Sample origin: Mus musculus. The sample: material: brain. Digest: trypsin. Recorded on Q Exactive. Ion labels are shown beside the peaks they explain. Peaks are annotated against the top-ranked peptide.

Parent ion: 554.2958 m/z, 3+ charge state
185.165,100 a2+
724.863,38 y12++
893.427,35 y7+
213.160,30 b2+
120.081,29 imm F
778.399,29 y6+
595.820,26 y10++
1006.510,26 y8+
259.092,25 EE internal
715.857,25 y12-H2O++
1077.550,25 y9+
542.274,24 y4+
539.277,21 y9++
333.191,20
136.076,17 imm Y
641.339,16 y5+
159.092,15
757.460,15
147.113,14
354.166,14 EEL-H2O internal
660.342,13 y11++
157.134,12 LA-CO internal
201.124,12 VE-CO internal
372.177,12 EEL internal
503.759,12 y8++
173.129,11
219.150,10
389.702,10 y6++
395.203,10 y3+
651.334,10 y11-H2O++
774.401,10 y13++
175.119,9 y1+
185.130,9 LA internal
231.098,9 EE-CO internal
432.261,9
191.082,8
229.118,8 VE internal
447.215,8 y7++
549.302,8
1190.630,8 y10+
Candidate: LVEELALDHVFGYR
Probability: 99%
Modifications: none; Calculated mass: 1659.8621 Da; Precursor mass error: +2.1 ppm; Intensity explained: 85%; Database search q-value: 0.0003; Taxon: Mus musculus; Observed mass: 1659.866 Da